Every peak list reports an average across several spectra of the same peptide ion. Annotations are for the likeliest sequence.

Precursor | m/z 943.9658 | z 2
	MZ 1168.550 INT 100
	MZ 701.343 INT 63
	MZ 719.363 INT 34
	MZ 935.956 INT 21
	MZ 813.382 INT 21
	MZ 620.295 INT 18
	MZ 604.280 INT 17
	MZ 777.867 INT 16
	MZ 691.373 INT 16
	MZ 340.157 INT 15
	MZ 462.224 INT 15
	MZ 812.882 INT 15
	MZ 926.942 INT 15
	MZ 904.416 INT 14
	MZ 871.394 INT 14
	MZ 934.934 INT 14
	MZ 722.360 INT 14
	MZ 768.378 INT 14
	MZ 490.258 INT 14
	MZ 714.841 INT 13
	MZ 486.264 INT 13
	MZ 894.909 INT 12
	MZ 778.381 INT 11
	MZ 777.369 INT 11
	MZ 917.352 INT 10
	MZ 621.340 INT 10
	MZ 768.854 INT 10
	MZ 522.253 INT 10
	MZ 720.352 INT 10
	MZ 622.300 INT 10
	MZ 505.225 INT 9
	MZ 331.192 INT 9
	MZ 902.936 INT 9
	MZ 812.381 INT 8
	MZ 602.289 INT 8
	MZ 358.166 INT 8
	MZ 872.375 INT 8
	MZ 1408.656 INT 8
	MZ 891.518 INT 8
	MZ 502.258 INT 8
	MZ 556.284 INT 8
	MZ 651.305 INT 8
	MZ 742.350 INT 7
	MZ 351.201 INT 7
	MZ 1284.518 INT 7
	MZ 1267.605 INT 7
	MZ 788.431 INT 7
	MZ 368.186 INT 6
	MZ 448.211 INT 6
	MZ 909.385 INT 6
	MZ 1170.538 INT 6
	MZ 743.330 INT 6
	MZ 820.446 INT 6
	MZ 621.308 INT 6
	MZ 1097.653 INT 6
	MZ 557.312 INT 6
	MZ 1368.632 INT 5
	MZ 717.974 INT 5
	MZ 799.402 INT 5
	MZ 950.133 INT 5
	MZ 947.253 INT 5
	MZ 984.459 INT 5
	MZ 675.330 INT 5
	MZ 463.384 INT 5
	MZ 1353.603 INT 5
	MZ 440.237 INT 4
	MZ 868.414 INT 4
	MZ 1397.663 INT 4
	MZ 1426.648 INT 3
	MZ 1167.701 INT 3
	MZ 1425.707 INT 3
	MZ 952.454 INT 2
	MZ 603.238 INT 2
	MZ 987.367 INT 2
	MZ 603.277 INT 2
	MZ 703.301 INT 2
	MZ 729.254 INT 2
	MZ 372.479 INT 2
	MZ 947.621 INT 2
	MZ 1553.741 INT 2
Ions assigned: y4 (490.258), y6 +HD (742.350), y7 +E (871.394), y8 +L (984.459), y10 +PS (1168.550), y11 +V (1267.605), y12 +T (1368.632), y13 +G (1425.707), y14 +Q (1553.741), y14^2 (777.369), y15^2 +A (812.882), b4 (462.224), b6 +GT (620.295), b7 +V (719.363), b13 (1397.663), y13-NH3 (1408.656), y14-H2O^2 (768.378), y14-NH3^2 (768.854), b6-H2O (602.289), b6-NH3 (603.277), b7-H2O (701.343), b8-NH3 (799.402), a7 (691.373), p-H2O^2 (934.934), AQGT internal (358.166), b6 13C (621.308), y14^2 13C (777.867), y14^2 13C2 (778.381), y15^2 13C (813.382)
Peptide call: VYAQGTVPSLEHDSEVR (secure)
Calculated monoisotopic mass: 1885.9170 Da
Cleavages seen: 10 of 16

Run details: Species of origin: Zea mays. Fragmentation type: CID.